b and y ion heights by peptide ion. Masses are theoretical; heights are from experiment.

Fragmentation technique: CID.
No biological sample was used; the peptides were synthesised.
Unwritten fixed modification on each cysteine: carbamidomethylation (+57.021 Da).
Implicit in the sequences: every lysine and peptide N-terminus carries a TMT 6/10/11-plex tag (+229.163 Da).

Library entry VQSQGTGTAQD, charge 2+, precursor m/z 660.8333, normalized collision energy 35
262.103 41 y2
329.239 17 b1
333.140 26 y3
434.188 9 y4
457.297 35 b2
491.210 26 y5
544.329 22 b3
592.257 20 y6
649.279 48 y7
672.388 76 b4
729.409 24 b5
777.337 13 y8
830.457 67 b6
864.369 15 y9
887.478 24 b7
988.526 78 b8
992.428 7 y10
1059.563 100 b9

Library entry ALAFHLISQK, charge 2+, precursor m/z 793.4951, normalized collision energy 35
301.207 29 b1
376.276 62 y1
385.232 2 b5²⁺
414.291 41 b2
441.774 3 b6²⁺
477.800 5 y6²⁺
485.328 82 b3
498.316 1 b7²⁺
504.334 16 y2
551.335 3 y7²⁺
586.853 5 y8²⁺
591.366 100 y3
605.861 2 b9²⁺
632.397 69 b4
643.395 10 y9²⁺
704.450 88 y4
769.456 75 b5
817.534 67 y5
882.540 66 b6
954.593 93 y6
995.624 62 b7
1082.656 19 b8
1101.662 66 y7
1172.699 36 y8
1210.715 22 b9
1285.783 22 y9

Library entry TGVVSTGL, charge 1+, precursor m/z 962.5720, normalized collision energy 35
331.218 9 b1
388.239 24 b2
487.308 86 b3
586.376 100 b4
673.408 56 b5
774.456 46 b6
831.477 66 b7

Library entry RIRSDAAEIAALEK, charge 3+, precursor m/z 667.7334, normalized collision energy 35
309.705 1 y3²⁺
328.232 15 b3²⁺
345.223 5 y4²⁺
371.748 5 b4²⁺
376.276 42 y1
380.742 15 y5²⁺
386.271 4 b1
429.261 58 b5²⁺
464.780 6 b6²⁺
499.355 3 b2
500.298 12 b7²⁺
501.805 3 y7²⁺
505.318 49 y2
537.324 2 y8²⁺
564.820 100 b8²⁺
572.842 7 y9²⁺
618.402 50 y3
621.362 43 b9²⁺
630.356 4 y10²⁺
656.880 46 b10²⁺
673.872 1 y11²⁺
689.440 42 y4
692.399 51 b11²⁺
742.489 2 b4
748.941 41 b12²⁺
751.922 4 y12²⁺
760.477 48 y5
808.464 19 y13²⁺
813.462 47 b13²⁺
857.515 5 b5
873.561 30 y6
928.553 1 b6
999.590 2 b7
1002.603 4 y7
1073.640 3 y8
1128.632 2 b8
1144.677 41 y9
1241.716 3 b9
1259.704 2 y10
1346.736 1 y11

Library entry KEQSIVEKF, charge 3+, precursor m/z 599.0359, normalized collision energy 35
294.218 8 b1²⁺
358.739 50 b2²⁺
422.768 53 b3²⁺
432.773 3 y5²⁺
466.284 100 b4²⁺
476.289 5 y6²⁺
522.826 65 b5²⁺
523.344 78 y2
540.319 3 y7²⁺
572.361 61 b6²⁺
587.428 15 b1
604.840 3 y8²⁺
636.882 40 b7²⁺
652.387 45 y3
716.471 5 b2
751.455 60 y4
815.511 3 b8²⁺
844.529 4 b3
864.539 16 y5
931.561 4 b4
951.571 20 y6
1044.645 8 b5
1079.630 10 y7
1143.714 8 b6
1208.672 4 y8
1272.756 6 b7

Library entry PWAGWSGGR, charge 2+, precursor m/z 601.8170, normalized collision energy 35
175.119 10 y1
188.601 6 y4²⁺
232.140 3 y2
289.162 8 y3
310.151 2 y6²⁺
327.223 6 b1
345.670 1 y7²⁺
376.194 59 y4
438.709 5 y8²⁺
513.302 53 b2
562.273 17 y5
584.339 100 b3
619.295 83 y6
641.361 45 b4
690.332 85 y7
827.440 80 b5
876.411 44 y8
914.472 53 b6
971.494 36 b7
1028.515 59 b8

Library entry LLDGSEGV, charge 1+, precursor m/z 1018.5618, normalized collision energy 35
343.254 11 b1
456.338 15 b2
571.365 100 b3
628.387 10 b4
676.315 4 y7
715.419 19 b5
844.461 58 b6
901.483 25 b7

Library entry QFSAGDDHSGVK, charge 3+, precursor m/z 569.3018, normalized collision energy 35
376.276 20 y1
378.732 5 y5²⁺
436.245 5 y6²⁺
475.344 9 y2
493.759 1 y7²⁺
522.270 9 y8²⁺
532.366 47 y3
544.254 16 b8²⁺
557.788 100 y9²⁺
587.770 13 b9²⁺
601.304 4 y10²⁺
616.281 8 b10²⁺
619.398 50 y4
665.815 8 b11²⁺
674.838 3 y11²⁺
756.457 2 y5
835.415 2 b6
950.442 19 b7

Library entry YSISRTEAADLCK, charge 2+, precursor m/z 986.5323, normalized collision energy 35
376.276 24 y1
393.234 3 b1
480.266 4 b2
518.271 1 y7²⁺
536.306 9 y2
593.350 5 b3
604.827 2 b9²⁺
649.390 79 y3
662.341 23 b10²⁺
680.382 4 b4
690.361 3 y10²⁺
718.883 2 b11²⁺
746.903 4 y11²⁺
764.417 14 y4
790.419 6 y12²⁺
798.898 4 b12²⁺
835.455 6 y5
836.483 11 b5
906.492 23 y6
937.530 19 b6
1035.534 4 y7
1066.573 23 b7
1136.582 13 y8
1137.610 6 b8
1208.647 6 b9
1292.683 2 y9
1323.674 100 b10
1379.715 3 y10
1436.758 4 b11
1492.799 2 y11
1579.831 2 y12
1596.789 5 b12

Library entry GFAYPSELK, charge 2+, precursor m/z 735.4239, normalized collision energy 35
287.192 5 b1
376.276 100 y1
401.747 2 y5²⁺
434.260 16 b2
483.279 5 y6²⁺
489.360 47 y2
505.297 30 b3
518.797 2 y7²⁺
592.332 2 y8²⁺
618.402 3 y3
668.361 50 b4
705.434 18 y4
765.413 2 b5
802.487 64 y5
852.445 6 b6
965.551 15 y6
981.488 14 b7
1036.588 11 y7
1094.572 12 b8
1183.656 4 y8